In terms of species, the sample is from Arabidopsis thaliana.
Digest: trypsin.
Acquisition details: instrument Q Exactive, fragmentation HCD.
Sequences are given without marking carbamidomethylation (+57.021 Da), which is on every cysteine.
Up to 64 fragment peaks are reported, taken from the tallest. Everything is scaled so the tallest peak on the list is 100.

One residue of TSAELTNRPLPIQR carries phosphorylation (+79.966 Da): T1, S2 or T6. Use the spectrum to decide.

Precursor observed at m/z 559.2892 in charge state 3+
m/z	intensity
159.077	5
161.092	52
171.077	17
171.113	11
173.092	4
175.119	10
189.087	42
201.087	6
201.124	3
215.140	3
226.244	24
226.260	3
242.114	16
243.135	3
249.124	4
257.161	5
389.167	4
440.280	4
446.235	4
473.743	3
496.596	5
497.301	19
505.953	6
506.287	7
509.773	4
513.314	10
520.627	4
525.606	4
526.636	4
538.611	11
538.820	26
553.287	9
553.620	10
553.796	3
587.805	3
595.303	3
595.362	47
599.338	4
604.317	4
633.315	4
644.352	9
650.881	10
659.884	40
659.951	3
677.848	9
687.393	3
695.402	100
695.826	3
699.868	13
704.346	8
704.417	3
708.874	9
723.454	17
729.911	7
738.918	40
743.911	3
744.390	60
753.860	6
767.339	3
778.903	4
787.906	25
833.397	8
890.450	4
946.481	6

The modification is on T6: TSAELT[Phospho]NRPLPIQR. The ions b2 at 189.087, y10(2+) at 644.352 and y12(2+) at 744.390 fit T6 and not S2. The signal assigned to b2 at 189.087, y12(2+) at 744.390 and y13(2+) at 787.906 is compatible with T6 and not with T1.

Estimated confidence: 99%
Fragment matches: int(SA) 159.077 | a2 161.092 | b2-18 171.077 | int(AE-28) 173.092 | y1 175.119 | b2 189.087 | int(AE) 201.087 | int(EL-28) 215.140 | b3-18 242.114 | int(EL) 243.135 | y4(2+) 257.161 | b4 389.167 | y7(2+) 440.280 | y12(3+) 496.596 | y8(2+) 497.301 | y4 513.314 | y13(3+) 525.606 | prec-98(3+) 526.636 | y9-98(2+) 538.820 | prec-18(3+) 553.287 | prec-17(3+) 553.620 | y9(2+) 587.805 | y10-98(2+) 595.362 | y10(2+) 644.352 | y11-98(2+) 659.884 | y12-98(2+) 695.402 | y11-18(2+) 699.868 | y11(2+) 708.874 | y6 723.454 | y13-98(2+) 738.918 | y12(2+) 744.390 | y13-18(2+) 778.903 | y13(2+) 787.906